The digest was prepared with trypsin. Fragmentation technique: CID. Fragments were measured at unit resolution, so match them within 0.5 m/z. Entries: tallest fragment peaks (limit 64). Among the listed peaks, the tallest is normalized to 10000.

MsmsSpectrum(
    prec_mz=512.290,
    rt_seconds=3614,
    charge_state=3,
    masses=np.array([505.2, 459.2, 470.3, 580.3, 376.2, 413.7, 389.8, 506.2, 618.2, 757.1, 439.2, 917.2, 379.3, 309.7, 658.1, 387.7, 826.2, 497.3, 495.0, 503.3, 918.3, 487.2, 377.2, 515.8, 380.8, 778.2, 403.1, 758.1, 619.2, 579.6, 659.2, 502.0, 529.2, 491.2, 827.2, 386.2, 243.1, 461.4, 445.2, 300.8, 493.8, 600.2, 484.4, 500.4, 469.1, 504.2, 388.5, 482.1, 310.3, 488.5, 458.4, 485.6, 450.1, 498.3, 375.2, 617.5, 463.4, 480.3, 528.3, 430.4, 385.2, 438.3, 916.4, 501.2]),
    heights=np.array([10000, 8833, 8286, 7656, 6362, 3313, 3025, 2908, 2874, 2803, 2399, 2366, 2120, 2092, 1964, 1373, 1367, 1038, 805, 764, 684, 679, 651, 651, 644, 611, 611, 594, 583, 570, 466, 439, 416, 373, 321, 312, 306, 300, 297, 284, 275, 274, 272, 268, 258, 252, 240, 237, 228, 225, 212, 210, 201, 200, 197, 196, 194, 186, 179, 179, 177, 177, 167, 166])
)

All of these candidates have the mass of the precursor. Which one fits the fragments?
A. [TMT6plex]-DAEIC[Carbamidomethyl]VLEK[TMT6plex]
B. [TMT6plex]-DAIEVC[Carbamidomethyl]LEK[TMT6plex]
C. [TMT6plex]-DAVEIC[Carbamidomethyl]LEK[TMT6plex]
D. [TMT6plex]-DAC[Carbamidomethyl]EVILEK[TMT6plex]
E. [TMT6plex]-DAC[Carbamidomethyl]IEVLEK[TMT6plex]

The answer is B. b and y ions that find a matching peak: 7 for A, 12 for B, 9 for C, 6 for D and 6 for E.

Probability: 0.99
Annotated peaks: 309.7 y_3 2+ | 376.2 y_1 | 377.2 y_1 isotope | 379.3 b_5 2+ | 389.8 y_4 2+ | 439.2 y_5 2+ | 459.2 b_6 2+ | 495.0 y_6-H2O 2+ or y_6-NH3 2+ | 505.2 y_2 | 506.2 y_2 isotope | 515.8 b_7 2+ | 529.2 b_3 | 580.3 b_8 2+ | 600.2 y_3-H2O | 618.2 y_3 | 619.2 y_3 isotope | 658.1 b_4 | 659.2 b_4 isotope | 757.1 b_5 | 758.1 b_5 isotope | 778.2 y_4 | 917.2 b_6 | 918.3 b_6 isotope